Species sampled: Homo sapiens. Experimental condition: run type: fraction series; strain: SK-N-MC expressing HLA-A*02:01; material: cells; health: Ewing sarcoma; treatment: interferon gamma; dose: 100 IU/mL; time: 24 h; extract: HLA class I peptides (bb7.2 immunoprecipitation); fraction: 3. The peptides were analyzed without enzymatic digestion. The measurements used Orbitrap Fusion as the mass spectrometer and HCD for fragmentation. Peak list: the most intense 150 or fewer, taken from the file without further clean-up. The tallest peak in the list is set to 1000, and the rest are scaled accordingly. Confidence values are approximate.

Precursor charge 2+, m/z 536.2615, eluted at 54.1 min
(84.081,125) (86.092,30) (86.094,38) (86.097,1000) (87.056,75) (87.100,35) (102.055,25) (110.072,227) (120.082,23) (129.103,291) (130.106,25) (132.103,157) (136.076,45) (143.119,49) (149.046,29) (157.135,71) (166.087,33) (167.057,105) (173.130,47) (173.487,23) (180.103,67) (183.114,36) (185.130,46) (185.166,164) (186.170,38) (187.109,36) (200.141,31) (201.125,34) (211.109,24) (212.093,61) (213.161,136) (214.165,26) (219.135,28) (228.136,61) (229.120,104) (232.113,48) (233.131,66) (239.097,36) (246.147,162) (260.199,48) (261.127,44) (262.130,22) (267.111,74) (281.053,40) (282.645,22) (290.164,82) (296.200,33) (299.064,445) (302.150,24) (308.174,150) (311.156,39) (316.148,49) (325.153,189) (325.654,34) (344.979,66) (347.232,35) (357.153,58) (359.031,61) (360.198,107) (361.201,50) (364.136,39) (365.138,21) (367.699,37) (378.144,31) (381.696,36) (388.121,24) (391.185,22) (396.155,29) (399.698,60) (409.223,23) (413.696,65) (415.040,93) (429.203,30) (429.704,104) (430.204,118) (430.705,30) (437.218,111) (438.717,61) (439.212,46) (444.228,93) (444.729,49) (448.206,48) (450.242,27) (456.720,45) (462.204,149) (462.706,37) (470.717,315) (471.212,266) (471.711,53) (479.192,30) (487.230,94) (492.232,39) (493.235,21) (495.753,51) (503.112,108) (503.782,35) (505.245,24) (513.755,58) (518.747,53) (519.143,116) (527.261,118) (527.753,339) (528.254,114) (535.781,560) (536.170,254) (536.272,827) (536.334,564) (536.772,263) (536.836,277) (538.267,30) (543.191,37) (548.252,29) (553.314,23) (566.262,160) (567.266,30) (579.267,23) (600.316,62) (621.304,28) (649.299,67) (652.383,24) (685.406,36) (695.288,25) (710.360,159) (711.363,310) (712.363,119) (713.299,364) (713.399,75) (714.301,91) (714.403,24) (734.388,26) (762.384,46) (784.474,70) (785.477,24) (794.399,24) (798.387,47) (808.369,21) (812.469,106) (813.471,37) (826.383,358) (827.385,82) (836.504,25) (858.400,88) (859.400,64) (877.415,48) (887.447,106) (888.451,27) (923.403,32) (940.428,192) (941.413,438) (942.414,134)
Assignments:
86.097: immonium L/I
713.299: b6
826.383: b7
527.753: p-NH3 2+
470.717: b8 2+
110.072: immonium H
940.428: b8
246.147: y2
566.262: b5
132.103: y1
308.174: b3
462.204: b8-NH3 2+
527.261: p-H2O 2+
528.254: p-NH3 2+ 13C
437.218: b4
229.120: y2-NH3
714.301: b6 13C
290.164: b3-H2O
827.385: b7 13C
87.056: immonium N
649.299: b6-CH4SO
413.696: b7 2+
228.136: y2-H2O
357.153: b6 2+
143.119: a2
798.387: a7
762.384: b7-CH4SO
462.706: b8-NH3 2+ 13C
543.191: HEEM(+15.99) internal
87.100: immonium L/I 13C
923.403: b8-NH3
378.144: HEE-H2O internal
567.266: b5 13C
538.267: a5
396.155: HEE internal
548.252: b5-H2O
102.055: immonium E
695.288: b6-H2O
409.223: a4
808.369: b7-H2O
Sequence: GLHEEM(+15.99)LNL [99%]
Modified residues: oxidation on M6
Chemical formula: C45H74N12O16S
Calculated monoisotopic mass: 1070.5066 Da
Error: +1.7 ppm
Matched intensity: 34%
Backbone bonds with an ion: 6 of 8
Precursor neutral mass: 1070.508 Da
Apparently also in the isolation window: VLM(+15.99)PYCKSL (2+), giving b2 213.161, y2 219.135, y3 347.232, b3 360.198, y4 450.242, y6 710.360